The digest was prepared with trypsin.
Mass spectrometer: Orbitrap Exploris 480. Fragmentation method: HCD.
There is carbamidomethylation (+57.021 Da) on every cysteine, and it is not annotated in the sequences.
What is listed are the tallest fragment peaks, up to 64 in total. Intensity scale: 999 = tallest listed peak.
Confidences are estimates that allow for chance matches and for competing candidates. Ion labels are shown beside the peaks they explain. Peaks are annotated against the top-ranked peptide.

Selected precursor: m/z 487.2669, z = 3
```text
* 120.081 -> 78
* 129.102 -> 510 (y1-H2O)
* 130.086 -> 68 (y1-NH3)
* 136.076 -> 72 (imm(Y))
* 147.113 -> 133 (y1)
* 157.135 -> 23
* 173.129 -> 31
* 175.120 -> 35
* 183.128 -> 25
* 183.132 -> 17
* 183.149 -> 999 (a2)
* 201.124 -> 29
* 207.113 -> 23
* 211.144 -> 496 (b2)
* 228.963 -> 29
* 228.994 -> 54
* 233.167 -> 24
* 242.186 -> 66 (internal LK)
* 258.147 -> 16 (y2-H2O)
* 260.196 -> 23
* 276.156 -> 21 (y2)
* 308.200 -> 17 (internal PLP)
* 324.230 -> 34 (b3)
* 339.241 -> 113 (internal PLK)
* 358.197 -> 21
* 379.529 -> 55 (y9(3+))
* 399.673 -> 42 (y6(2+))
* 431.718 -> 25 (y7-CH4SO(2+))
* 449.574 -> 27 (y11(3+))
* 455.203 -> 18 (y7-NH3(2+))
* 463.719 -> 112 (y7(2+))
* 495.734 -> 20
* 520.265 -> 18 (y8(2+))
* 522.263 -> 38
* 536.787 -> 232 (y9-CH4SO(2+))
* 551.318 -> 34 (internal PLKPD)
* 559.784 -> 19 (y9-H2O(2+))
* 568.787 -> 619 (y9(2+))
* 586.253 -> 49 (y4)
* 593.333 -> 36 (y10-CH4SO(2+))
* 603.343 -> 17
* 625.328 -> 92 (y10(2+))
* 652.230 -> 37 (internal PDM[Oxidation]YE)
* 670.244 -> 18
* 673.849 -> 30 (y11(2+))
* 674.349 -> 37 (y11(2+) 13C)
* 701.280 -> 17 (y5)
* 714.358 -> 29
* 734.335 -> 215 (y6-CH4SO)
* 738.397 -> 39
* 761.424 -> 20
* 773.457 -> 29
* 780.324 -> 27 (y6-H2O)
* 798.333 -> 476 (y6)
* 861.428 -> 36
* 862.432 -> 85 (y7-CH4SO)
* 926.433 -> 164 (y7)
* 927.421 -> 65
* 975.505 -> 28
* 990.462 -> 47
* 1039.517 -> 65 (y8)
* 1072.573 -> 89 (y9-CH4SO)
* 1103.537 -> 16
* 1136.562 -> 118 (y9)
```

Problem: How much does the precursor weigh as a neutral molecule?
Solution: The m/z less the proton mass (1.00728), all multiplied by 3, is 1458.779 Da.

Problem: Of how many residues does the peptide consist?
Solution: It has 12 residues.

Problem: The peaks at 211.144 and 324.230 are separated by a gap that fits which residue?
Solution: gap=113.086; residue=leucine or isoleucine (L/I); residue mass=113.084

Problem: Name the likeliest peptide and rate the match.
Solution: IPLPLKPDM[Oxidation]YEK (0.99)